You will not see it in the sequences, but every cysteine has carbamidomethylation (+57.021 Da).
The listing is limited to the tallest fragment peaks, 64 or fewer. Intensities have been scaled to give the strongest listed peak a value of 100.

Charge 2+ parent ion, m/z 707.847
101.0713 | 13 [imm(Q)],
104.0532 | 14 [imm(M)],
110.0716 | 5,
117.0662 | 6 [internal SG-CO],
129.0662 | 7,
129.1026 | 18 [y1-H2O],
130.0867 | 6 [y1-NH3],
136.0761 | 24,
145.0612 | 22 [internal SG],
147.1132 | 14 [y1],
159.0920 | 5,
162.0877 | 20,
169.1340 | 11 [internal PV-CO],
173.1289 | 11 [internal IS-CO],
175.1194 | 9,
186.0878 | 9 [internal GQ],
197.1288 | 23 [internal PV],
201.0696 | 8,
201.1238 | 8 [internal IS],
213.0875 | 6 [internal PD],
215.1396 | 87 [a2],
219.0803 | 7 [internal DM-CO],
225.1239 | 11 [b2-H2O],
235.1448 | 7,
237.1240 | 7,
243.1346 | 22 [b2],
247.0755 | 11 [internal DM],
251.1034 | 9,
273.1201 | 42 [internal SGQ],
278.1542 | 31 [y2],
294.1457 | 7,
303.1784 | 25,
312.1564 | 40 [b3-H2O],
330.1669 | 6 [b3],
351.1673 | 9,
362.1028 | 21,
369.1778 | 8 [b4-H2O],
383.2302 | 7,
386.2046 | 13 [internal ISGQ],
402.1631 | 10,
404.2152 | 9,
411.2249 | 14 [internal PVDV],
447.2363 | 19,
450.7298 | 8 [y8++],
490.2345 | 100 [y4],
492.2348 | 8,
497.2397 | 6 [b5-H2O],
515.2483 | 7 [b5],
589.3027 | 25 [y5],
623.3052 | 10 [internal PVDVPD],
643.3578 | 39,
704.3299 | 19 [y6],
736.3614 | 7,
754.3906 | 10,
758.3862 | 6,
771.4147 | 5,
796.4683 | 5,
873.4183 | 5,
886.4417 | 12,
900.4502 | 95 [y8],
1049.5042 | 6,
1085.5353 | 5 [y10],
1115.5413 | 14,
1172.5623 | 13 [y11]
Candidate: EISGQPVDVPDMK (confidence 99%)
Modifications: none
Share of listed intensity explained: 69%
Order taken from the database: E1-I2, G4-Q5, P6-V7, P10-D11

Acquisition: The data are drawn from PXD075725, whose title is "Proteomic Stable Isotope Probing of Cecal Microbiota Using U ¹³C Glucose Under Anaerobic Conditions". Sample details: organism: mouse cecal microbiota; treatment: 100% U-13C glucose labelling; medium: deoxygenated M9 medium with 0.3 g/L sodium thioglycolate; setting: anaerobic incubation. Cleaved with trypsin. Instrument: Orbitrap Fusion Lumos, HCD.